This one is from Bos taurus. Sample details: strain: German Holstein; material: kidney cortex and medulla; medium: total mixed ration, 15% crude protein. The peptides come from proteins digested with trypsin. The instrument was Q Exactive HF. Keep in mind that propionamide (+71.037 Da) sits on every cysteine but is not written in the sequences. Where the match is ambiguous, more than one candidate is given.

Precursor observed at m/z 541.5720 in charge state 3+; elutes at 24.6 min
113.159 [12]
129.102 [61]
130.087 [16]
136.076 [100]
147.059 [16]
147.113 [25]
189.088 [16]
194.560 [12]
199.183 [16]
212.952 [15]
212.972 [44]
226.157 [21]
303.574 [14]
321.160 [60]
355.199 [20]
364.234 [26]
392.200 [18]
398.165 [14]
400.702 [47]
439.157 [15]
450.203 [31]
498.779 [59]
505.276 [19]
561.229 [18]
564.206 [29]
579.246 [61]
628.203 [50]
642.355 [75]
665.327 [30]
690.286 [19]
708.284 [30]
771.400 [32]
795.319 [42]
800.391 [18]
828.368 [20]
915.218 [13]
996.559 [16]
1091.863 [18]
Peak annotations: y1 at 147.113 | y2 at 321.160 | y3 at 450.203 | y4 at 579.246 | y5 at 708.284 | y6 at 795.319 | y6++ at 398.165 | b3 at 364.234 | b6 at 665.327 | y1-H2O at 129.102 | y1-NH3 at 130.087 | y4-H2O at 561.229 | a2 at 199.183 | int(HEDG) at 439.157 | imm(Y) at 136.076
Proposed sequence: IIHEDGYSEEECK [confident, 99%]
Mods: only the fixed ones
Formula: C68H103N17O27S
Cleavages seen: 8 of 12
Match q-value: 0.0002
Protein: Guanine nucleotide binding protein (G protein), alpha inhibiting activity polypeptide 3 (GNAI3, Q3ZCA7)
Protein positions: 55-67
Protein's organism: Bos taurus
Residues the ladder does not order: I1-H3, E4-G6